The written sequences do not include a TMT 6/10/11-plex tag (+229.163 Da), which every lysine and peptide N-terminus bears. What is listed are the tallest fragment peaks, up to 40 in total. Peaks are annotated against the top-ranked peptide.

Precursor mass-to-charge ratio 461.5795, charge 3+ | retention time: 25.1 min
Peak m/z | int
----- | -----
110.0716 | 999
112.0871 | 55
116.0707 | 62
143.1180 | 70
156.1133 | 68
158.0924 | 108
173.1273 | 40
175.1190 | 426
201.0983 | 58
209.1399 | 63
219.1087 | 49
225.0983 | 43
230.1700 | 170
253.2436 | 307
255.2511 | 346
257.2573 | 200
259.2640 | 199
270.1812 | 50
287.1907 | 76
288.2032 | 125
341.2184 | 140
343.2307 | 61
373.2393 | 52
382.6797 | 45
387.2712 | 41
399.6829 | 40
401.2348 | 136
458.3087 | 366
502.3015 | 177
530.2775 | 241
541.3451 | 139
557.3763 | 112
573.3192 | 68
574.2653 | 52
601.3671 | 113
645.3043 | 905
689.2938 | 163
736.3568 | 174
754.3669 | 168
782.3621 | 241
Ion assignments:
m/z 110.0716: imm H
m/z 112.0871: imm R-NH3
m/z 158.0924: y1-NH3
m/z 175.1190: y1
m/z 230.1700: intact tag
m/z 287.1907: b1
m/z 288.2032: y2
m/z 373.2393: a2
m/z 382.6797: b5-H2O++
m/z 387.2712: y3
m/z 401.2348: b2
m/z 502.3015: y4
m/z 530.2775: b3
m/z 601.3671: y5
m/z 645.3043: b4
m/z 754.3669: a5
m/z 782.3621: b5
Proposed peptide: GNEDHVDVIR, 0.99
Modifications: only the fixed ones; Monoisotopic mass: 1381.7153 Da; Error: +1.0 ppm; Explained intensity: 59%; Cleavages seen: 9 of 9; From protein: 14-3-3-like protein (14-3-3, Q9T0N0); Residues: 80-89; Observed mass: 1381.717 Da; Order taken from the database: none

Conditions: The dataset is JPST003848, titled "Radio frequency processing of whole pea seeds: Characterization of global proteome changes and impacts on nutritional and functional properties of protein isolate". The sample is from Lathyrus oleraceus subsp. oleraceus. Recorded for this sample: material: seed protein isolate. Digestion enzyme: trypsin. Instrument = Q Exactive.